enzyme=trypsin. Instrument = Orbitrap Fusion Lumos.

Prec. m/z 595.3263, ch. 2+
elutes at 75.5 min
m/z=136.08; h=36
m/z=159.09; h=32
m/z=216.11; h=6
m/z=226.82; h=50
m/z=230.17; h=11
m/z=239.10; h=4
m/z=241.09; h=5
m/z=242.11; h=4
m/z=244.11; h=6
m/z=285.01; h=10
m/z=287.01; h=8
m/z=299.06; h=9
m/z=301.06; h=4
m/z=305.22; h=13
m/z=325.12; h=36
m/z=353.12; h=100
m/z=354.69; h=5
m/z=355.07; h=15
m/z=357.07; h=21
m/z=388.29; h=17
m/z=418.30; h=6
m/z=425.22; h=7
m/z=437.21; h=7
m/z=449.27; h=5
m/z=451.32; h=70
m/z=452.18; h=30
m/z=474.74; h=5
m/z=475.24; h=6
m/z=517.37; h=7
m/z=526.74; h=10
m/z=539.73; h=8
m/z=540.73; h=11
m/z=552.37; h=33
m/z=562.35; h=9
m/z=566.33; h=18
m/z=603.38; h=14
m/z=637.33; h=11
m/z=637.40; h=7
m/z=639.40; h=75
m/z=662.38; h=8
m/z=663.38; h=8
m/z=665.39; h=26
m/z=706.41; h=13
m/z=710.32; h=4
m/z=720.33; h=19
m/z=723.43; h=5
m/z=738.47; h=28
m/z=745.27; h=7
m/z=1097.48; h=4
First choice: (+42.01)-M(+15.99)YVVSTK(+304.21) (confidence 99%)
Theoretical neutral mass: 1188.6385 Da
Mass error: -0.4 ppm
Explained intensity: 49%
Bonds covered: 5 of 6
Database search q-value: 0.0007
Marked peaks:
451.32  y1
552.37  y2
639.40  y3
738.47  y4
353.12  b2
452.18  b3
325.12  a2
136.08  imm. Y
305.22  cleaved tag